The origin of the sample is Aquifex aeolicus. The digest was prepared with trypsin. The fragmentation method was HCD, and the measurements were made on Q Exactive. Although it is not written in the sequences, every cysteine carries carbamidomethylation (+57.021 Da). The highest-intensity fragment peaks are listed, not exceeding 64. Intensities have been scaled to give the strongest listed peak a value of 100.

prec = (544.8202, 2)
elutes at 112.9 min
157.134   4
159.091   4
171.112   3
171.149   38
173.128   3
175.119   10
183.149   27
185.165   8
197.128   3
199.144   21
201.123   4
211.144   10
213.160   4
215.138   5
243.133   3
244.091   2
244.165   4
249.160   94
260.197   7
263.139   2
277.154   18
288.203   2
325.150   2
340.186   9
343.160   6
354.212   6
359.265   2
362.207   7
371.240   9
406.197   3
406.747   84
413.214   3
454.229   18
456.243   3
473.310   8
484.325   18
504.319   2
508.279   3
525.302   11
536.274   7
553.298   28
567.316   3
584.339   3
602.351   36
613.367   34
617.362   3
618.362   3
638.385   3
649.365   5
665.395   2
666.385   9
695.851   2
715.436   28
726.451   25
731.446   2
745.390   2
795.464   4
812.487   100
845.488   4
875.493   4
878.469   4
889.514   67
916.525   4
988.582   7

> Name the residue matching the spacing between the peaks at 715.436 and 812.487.
The observed gap, 97.051, agrees with the residue mass of proline (P), 97.053.

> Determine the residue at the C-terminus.
K, lysine.

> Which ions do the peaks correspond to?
{"y(2)": 260.197, "y(3)": 359.265, "y(4)": 473.310, "y(5)": 602.351, "y(6)": 715.436, "y(7)": 812.487, "y(7)++": 406.747, "b(2)": 277.154, "y(5)-H2O": 584.339, "y(7)-NH3": 795.464, "a(2)": 249.160, "internal LP-CO": 183.149, "internal VL-CO": 185.165, "internal LP": 211.144, "internal VL": 213.160, "internal IE-CO": 215.138, "internal IE": 243.133, "internal EN": 244.091, "internal ENV-H2O": 325.150, "internal PIE": 340.186, "internal ENV": 343.160, "internal PIEN": 454.229, "internal IENV": 456.243, "internal PIENV": 553.298, "internal PIENVL": 666.385}

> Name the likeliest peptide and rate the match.
YLPIENVLK - firm
Another precursor seems to contribute: VVYLELPVR (2+, m/z 544.33): y(1) 175.119, b(2) 199.144, b(3) 362.207, y(3) 371.240, y(4) 484.325, y(5) 613.367, y(6) 726.451, y(7) 889.514, y(8) 988.582